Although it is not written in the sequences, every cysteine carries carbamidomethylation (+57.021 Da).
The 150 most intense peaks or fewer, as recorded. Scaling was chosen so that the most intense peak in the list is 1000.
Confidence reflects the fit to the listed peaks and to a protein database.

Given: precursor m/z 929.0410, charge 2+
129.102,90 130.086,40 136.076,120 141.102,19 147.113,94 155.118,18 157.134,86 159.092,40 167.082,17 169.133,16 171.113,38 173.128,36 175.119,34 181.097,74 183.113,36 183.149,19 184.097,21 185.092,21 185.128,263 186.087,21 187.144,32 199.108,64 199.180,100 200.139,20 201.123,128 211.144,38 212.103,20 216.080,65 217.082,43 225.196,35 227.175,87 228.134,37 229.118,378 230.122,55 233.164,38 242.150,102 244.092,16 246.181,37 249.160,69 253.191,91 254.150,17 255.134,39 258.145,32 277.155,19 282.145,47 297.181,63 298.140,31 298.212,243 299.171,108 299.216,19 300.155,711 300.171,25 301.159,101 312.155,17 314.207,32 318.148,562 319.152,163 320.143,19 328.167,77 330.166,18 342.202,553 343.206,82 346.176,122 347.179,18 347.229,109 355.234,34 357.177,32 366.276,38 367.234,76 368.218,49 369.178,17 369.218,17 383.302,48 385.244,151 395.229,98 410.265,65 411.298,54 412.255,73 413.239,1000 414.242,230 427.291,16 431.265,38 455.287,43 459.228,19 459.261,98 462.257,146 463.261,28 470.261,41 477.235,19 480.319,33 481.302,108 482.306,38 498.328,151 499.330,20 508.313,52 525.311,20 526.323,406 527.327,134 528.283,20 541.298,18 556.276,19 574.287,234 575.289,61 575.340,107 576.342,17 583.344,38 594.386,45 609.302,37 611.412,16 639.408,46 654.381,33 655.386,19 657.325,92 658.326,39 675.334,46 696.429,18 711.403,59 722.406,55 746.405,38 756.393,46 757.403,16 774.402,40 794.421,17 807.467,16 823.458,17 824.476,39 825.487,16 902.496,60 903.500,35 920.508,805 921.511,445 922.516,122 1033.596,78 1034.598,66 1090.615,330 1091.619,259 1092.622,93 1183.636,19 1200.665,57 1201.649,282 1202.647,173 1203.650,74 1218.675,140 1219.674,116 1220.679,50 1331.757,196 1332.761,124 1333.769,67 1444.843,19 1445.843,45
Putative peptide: IDLALIQGIPTFIDTVK
Confidence: near certain, 99%
Mods: none | Monoisotopic mass: 1856.0659 Da | Error: +0.8 ppm | Matched intensity: 77% | Bonds covered: 15 of 16 | Protein: D-ribose pyranase (rbsD, B6EKH2) | Residues: 40-56 | Measured neutral mass: 1856.067 Da | Residues the ladder does not order: I1-D2
Peaks accounted for: 129.102 = y1-H2O, 130.086 = y1-NH3, 147.113 = y1, 157.134 = int LA-CO, 171.113 = int GI, 181.097 = int PT-H2O, 183.149 = int IP-CO, 185.128 = int LA, 186.087 = int QG, 199.108 = int PT, 199.180 = int LI-CO, 201.123 = a2, 211.144 = int IP, 217.082 = int DT, 227.175 = int LI, 229.118 = b2, 230.122 = b2 isotope, 242.150 = int IQ, 246.181 = y2, 298.212 = int LAL, 299.171 = int IQG, 299.216 = int LAL isotope, 300.155 = int DLA, 301.159 = int DLA isotope, 312.155 = int IDT-H2O, 314.207 = a3, 328.167 = int PTF-H2O, 330.166 = int IDT, 342.202 = b3, 343.206 = b3 isotope, 346.176 = int PTF, 347.179 = int PTF isotope, 347.229 = y3, 355.234 = int LIQ, 385.244 = a4, 395.229 = b4-H2O, 411.298 = int LALI, 412.255 = int LIQG, 413.239 = b4, 414.242 = b4 isotope, 459.261 = int IPTF, 462.257 = y4, 463.261 = y4 isotope, 477.235 = int TFID, 498.328 = a5, 499.330 = a5 isotope, 508.313 = b5-H2O, 526.323 = b5, 527.327 = b5 isotope, 574.287 = int PTFID, 575.289 = int PTFID isotope, 575.340 = y5, 576.342 = y5 isotope, 611.412 = a6, 639.408 = b6, 675.334 = int PTFIDT, 722.406 = y6, 807.467 = b8-NH3, 823.458 = y7, 902.496 = y8-H2O, 903.500 = y8-H2O isotope, 920.508 = y8, 921.511 = y8 isotope, 922.516 = y8 2nd isotope, 1033.596 = y9, 1034.598 = y9 isotope, 1090.615 = y10, 1091.619 = y10 isotope, 1092.622 = y10 2nd isotope, 1200.665 = y11-H2O, 1201.649 = y11-NH3, 1202.647 = y11-NH3 isotope, 1203.650 = y11-NH3 2nd isotope, 1218.675 = y11, 1219.674 = y11 isotope, 1220.679 = y11 2nd isotope, 1331.757 = y12, 1332.761 = y12 isotope, 1333.769 = y12 2nd isotope, 1444.843 = y13

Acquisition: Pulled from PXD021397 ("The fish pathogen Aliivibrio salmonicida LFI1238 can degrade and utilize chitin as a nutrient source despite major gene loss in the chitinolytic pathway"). organism=Aliivibrio salmonicida LFI1238. The sample: strain: LFI1238; medium: minimal medium with 1% beta-chitin as sole carbon source; time: mid-exponential phase. Enzyme: trypsin. Instrument: Q Exactive, HCD.